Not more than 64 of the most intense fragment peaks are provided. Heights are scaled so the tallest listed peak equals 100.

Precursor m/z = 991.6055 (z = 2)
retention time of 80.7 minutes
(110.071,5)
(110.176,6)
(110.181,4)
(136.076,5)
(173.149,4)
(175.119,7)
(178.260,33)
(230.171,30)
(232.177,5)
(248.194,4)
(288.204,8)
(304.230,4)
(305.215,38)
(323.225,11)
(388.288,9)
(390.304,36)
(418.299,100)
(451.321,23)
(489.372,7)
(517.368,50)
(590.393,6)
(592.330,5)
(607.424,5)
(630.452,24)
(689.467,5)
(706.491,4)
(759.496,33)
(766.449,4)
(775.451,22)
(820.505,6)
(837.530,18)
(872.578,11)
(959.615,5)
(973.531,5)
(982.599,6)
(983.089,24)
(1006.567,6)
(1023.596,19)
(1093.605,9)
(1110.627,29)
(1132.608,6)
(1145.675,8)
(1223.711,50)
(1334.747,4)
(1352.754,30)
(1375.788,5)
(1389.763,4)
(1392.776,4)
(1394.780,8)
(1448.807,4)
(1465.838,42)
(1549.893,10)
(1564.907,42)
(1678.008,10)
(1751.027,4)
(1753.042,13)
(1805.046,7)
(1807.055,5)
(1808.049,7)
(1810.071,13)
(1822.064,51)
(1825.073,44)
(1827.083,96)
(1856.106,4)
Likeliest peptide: (+304.21)-LVLELSGEMVRK(+304.21)
P(correct): 99%
Modified residues: a TMTpro tag on the N-terminus and a TMTpro tag on K12 | Formula: C76[13C]14H158N18[15N]4O24S | Theoretical neutral mass: 1981.1891 Da | Share of listed intensity explained: 59% | Backbone bonds with an ion: 10 of 11 | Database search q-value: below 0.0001
Fragment annotation:
305.215,cleaved tag
390.304,a_1
418.299,b_1
451.321,y_1
489.372,a_2
517.368,b_2
590.393,y_2-NH3
607.424,y_2
630.452,b_3
689.467,y_3-NH3
706.491,y_3
759.496,b_4
766.449,b_11 2+
820.505,y_4-NH3
837.530,y_4
872.578,b_5
959.615,b_6
982.599,precursor-H2O 2+
983.089,precursor-NH3 2+
1006.567,y_6-NH3
1023.596,y_6
1093.605,y_7-NH3
1110.627,y_7
1145.675,b_8
1223.711,y_8
1334.747,y_9-H2O
1352.754,y_9
1375.788,b_10
1448.807,y_10-NH3
1465.838,y_10
1564.907,y_11

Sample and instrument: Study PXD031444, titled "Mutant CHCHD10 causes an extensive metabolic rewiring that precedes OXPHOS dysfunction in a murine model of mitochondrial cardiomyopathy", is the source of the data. The sample was sourced from Mus musculus. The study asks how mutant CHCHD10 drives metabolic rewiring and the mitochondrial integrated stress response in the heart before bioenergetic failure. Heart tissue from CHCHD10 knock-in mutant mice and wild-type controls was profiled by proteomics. Experimental condition: material: heart. The sample was digested using trypsin. Note that the data were acquired on Orbitrap Fusion Lumos with HCD fragmentation.